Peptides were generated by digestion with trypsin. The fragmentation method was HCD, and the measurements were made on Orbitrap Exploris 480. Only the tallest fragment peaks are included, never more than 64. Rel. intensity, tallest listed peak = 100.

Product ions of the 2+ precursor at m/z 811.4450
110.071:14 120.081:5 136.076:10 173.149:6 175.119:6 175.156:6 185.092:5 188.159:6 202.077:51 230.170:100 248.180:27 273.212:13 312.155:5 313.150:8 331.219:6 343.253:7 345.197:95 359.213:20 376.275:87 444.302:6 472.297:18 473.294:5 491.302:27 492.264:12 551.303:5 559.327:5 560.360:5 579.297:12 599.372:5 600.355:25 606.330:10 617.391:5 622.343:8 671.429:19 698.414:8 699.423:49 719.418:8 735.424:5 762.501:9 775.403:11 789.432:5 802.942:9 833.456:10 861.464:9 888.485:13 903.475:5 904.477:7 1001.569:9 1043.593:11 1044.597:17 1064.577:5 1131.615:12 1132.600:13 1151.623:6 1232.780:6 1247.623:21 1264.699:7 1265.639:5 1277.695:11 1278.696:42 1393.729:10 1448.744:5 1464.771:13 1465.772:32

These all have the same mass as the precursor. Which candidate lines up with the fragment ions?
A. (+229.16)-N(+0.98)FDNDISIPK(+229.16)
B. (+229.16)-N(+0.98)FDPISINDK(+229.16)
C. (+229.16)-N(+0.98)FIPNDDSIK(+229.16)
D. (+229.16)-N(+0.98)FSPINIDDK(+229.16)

D ((+229.16)-N(+0.98)FSPINIDDK(+229.16)). Matches among the b and y ions: 4 for A, 6 for B, 4 for C and 12 for D.

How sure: 99%
Peak labels: 376.275 [y1] | 491.302 [y2] | 606.330 [y3] | 719.418 [y4] | 833.456 [y5] | 1043.593 [y7] | 1277.695 [y9] | 345.197 [b1] | 492.264 [b2] | 579.297 [b3] | 789.432 [b5] | 903.475 [b6] | 473.294 [y2-18] | 551.303 [a3] | 120.081 [immonium F] | 230.170 [tag ion]